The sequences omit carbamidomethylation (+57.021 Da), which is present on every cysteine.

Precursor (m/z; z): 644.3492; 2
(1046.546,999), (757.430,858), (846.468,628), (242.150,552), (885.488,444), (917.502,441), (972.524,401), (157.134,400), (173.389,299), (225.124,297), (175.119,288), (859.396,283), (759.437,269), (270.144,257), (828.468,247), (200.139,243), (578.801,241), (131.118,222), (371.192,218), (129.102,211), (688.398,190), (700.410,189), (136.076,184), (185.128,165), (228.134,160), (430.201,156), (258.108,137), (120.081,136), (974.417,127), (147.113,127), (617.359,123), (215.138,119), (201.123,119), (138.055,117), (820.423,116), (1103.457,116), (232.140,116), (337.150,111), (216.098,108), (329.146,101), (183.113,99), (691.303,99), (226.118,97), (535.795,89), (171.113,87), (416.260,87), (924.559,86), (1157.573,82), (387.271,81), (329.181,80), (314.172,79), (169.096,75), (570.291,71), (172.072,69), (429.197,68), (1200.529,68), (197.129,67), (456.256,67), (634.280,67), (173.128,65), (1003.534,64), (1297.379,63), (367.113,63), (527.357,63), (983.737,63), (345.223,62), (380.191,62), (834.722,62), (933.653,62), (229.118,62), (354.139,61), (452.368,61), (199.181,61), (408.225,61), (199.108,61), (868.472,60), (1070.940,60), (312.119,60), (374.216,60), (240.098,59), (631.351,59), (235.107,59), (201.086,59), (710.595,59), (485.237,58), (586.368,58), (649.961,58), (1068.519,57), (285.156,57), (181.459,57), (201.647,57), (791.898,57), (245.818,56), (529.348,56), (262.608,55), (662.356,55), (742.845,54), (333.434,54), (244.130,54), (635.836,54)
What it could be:
1. LQEASAATELVR: secure, 99%
PTMs: none; Calculated mass: 1286.6830 Da; Error: +0.6 ppm; Backbone bonds with an ion: 8 of 11; Observed mass: 1286.684 Da
Annotation:
| m/z | ion |
|---|---|
| 175.119 | y1+ |
| 225.124 | b2-NH3+ |
| 226.118 | internal AAT-H2O |
| 242.150 | b2+ |
| 244.130 | internal AAT |
| 329.146 | internal QEA |
| 371.192 | b3+ |
| 387.271 | y3+ |
| 578.801 | y11-H2O++ |
| 617.359 | y5+ |
| 635.836 | precursor-NH3++ |
| 688.398 | y6+ |
| 759.437 | y7+ |
| 846.468 | y8+ |
| 917.502 | y9+ |
| 1046.546 | y10+ |
| 1157.573 | y11-NH3+ |

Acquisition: Experimental condition: organism: human gut microbiota; material: fecal microbes (stool). The peptides come from proteins digested with trypsin. The instrument was Orbitrap Fusion, and the fragmentation method was HCD.